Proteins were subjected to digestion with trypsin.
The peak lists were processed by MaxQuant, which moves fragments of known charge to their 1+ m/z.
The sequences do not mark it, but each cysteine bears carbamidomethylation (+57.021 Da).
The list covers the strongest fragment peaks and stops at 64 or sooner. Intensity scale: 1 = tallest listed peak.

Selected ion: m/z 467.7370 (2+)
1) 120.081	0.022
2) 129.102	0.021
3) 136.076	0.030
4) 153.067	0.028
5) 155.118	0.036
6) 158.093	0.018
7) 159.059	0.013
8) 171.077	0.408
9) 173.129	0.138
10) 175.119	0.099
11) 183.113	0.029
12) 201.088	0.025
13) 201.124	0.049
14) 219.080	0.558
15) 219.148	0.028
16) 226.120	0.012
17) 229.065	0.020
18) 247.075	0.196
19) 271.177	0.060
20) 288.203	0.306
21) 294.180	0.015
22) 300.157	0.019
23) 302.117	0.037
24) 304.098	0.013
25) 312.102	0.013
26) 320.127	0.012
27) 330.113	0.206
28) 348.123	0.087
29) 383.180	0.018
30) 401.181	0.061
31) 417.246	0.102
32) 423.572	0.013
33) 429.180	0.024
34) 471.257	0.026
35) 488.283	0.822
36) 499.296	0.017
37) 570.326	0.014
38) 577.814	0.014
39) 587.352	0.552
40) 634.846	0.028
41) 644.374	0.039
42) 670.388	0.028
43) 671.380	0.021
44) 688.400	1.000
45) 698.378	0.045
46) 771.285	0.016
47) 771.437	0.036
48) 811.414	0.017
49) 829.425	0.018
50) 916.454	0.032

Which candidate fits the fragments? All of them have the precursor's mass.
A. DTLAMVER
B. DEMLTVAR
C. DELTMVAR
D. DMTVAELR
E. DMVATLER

Choice D, DMTVAELR. How many b and y ions does each candidate match? 1 for A, 1 for B, 1 for C, 9 for D and 4 for E.

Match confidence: very high, 99%
Annotation: 688.400 (y6); 488.283 (y4); 219.080 (a2); 587.352 (y5); 288.203 (y2); 330.113 (b3-H2O); 247.075 (b2); 173.129 (int. TV-CO); 417.246 (y3); 175.119 (y1); 348.123 (b3); 271.177 (y2-NH3); 201.124 (int. TV); 183.113 (int. TV-H2O); 670.388 (y6-H2O); 471.257 (y4-NH3); 201.088 (int. AE); 429.180 (b4-H2O); 671.380 (y6-NH3); 229.065 (b2-H2O); 300.157 (int. VAE); 158.093 (y1-NH3); 294.180 (y5++); 570.326 (y5-NH3); 320.127 (a3)